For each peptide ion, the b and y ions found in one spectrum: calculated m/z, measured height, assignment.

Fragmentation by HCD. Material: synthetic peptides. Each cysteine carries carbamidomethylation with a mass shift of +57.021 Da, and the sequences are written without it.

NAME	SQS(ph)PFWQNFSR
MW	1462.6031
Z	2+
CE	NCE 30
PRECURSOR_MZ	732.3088
ProductMz	relative abundance (%)	Annotation
837.400	100	y6
1081.521	82	y8
651.321	53	y5
216.098	40	b2
523.262	27	y4
541.264	25	y8^2
383.096	22	b3
984.469	19	y7
262.151	14	y2
409.219	10	y3
1248.520	9	y9
175.119	8	y1
419.204	4	y6^2
624.763	3	y9^2
627.217	3	b5
492.738	2	y7^2

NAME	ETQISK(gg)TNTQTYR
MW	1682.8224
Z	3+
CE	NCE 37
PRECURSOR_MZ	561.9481
ProductMz	relative abundance (%)	Annotation
883.427	100	y7
439.230	68	y3
668.336	57	y5
782.379	56	y6
567.289	55	y4
175.119	30	y1
338.182	26	y2
1212.597	15	y9
359.156	8	b3
563.286	8	y8^2
606.802	8	y9^2
231.098	5	b2
1125.565	5	y8
663.344	3	y10^2
559.272	2	b5
334.672	1	y5^2
472.240	1	b4
1325.681	1	y10

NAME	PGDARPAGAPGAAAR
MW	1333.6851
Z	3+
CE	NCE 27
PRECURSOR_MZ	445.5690
ProductMz	relative abundance (%)	Annotation
619.323	100	y14^2
271.656	46	y6^2
533.299	42	y12^2
793.395	26	b9
590.813	24	y13^2
542.305	23	y6
445.252	21	y5
397.201	13	b9^2
722.358	6	b8
155.081	5	b2
388.230	4	y4
838.453	4	y10
175.119	3	y1
270.108	3	b3
361.683	3	b8^2
317.193	2	y3
419.730	2	y10^2
474.238	2	b11^2
497.247	2	b5
497.781	2	y11^2
509.757	2	b12^2
670.363	2	y8
249.127	1	b5^2
333.172	1	b7^2

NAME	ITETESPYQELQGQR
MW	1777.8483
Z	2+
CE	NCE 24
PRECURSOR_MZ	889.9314
ProductMz	relative abundance (%)	Annotation
1118.559	100	y9
1205.591	63	y10
360.199	30	y3
488.258	19	y4
730.384	17	y6
1334.634	17	y11
574.272	14	b5
601.342	14	y5
661.304	13	b6
858.443	13	y7
1435.681	13	y12
559.783	12	y9^2
603.299	12	y10^2
215.139	10	b2
445.229	10	b4
782.866	9	y13^2
175.119	8	y1
718.344	8	y12^2
344.182	7	b3
833.389	7	y14^2
1021.506	7	y8
1564.724	5	y13
1178.521	4	b10
303.178	3	y2
921.420	3	b8
1049.479	3	b9
1291.605	3	b11
1419.664	3	b12
758.357	2	b7
667.820	1	y11^2

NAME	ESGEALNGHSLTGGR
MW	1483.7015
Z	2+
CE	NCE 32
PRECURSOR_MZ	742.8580
ProductMz	relative abundance (%)	Annotation
898.449	100	y9
784.406	59	y8
1011.533	47	y10
590.326	44	y6
541.789	28	y11^2
727.385	26	y7
1082.570	26	y11
390.210	23	y4
634.821	19	y13^2
289.162	16	y3
503.294	15	y5
678.337	14	y14^2
474.183	12	b5
449.728	11	y9^2
274.103	9	b3
403.146	9	b4
506.270	9	y10^2
895.390	9	b9
587.267	7	b6
175.119	6	y1
606.310	6	y12^2
1268.634	6	y13
217.082	5	b2
232.140	5	y2
364.196	2	y7^2
392.707	2	y8^2
982.422	2	b10
1196.554	2	b12
1211.613	2	y12

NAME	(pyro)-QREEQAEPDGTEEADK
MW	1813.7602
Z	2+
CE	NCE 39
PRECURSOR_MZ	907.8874
ProductMz	relative abundance (%)	Annotation
854.364	100	b7
1066.444	66	b9
262.140	35	y2
147.113	27	y1
725.321	27	b6
333.177	26	y3
526.226	25	b4
749.331	20	y7
961.411	20	y9
654.284	17	b5
462.219	15	y4
268.140	10	b2
1123.465	10	b10
864.358	8	y8
1482.598	8	b13
397.183	7	b3
591.262	7	y5
951.417	7	b8
1353.555	7	b12
1668.662	4	b15

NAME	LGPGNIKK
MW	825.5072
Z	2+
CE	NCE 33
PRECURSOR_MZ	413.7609
ProductMz	relative abundance (%)	Annotation
328.708	100	y6^2
713.430	82	y7
147.113	54	y1
559.356	45	y5
656.409	42	y6
357.219	39	y7^2
171.113	19	b2
275.208	18	y2
325.187	17	b4
439.230	15	b5
502.335	8	y4
388.292	7	y3
552.314	2	b6

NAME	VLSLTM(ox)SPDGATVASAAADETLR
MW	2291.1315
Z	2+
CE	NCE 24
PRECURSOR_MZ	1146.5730
ProductMz	relative abundance (%)	Annotation
1544.755	100	y16
1004.501	77	y10
1631.787	52	y17
1040.497	50	y21^2
1204.617	47	y12
933.464	43	y9
940.439	34	y19^2
775.394	32	y7
704.357	30	y6
748.391	29	b7
1103.569	29	y11
996.981	22	y20^2
1332.675	22	y14
846.432	21	y8
1088.529	19	b11
1778.823	19	y18
633.320	17	y5
661.359	17	b6
175.119	16	y1
518.293	16	y4
1879.870	13	y19
389.251	12	y3
1288.645	12	b13
889.915	11	y18^2
960.471	11	b9
514.324	9	b5
1189.577	9	b12
1359.682	9	b14
300.192	8	b3
1275.654	8	y13
1447.702	8	y15
772.881	7	y16^2
816.397	7	y17^2
1588.789	6	b17
213.160	5	b2
288.203	5	y2
1097.039	5	y22^2
1446.714	4	b15
1659.826	4	b18
413.276	3	b4
1017.492	3	b10
845.444	2	b8
1517.752	2	b16
1903.895	2	b20
1774.853	1	b19